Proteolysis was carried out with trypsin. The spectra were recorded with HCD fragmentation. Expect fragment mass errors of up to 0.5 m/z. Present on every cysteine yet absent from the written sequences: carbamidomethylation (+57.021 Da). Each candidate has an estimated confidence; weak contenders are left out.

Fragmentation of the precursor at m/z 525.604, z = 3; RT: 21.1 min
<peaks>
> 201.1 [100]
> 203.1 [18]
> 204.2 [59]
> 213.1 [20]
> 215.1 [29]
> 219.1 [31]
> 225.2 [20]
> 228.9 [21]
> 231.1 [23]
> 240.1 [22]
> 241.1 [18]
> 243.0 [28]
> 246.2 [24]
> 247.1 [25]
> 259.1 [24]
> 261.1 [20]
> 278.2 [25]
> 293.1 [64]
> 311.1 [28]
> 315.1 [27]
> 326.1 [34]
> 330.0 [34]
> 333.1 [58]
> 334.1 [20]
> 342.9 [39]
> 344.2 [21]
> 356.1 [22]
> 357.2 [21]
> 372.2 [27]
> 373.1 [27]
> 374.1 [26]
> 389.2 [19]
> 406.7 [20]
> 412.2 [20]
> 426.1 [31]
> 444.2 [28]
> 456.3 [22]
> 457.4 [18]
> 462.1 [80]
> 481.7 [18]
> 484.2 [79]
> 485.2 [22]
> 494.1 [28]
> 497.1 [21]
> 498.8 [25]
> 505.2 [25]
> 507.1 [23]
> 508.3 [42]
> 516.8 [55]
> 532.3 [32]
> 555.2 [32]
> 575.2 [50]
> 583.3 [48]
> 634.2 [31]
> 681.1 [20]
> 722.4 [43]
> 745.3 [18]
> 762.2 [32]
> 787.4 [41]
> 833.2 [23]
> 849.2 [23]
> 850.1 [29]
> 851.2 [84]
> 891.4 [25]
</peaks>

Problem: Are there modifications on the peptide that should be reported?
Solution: None.

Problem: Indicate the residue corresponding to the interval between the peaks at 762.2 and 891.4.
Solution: The peaks are 129.2 apart, matching glutamate (E) with residue mass 129.0.

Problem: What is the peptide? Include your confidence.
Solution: ARQQVTEQEMQVK
Assignment confidence: 99%

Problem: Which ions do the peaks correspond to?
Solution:
246.2: y2
505.2: y4
634.2: y5
762.2: y6
891.4: y7
497.1: y8^2
356.1: b3
484.2: b4
583.3: b5
342.9: b6^2
485.2: b4 M+1

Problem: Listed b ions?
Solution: b3, b4, b5 and b6.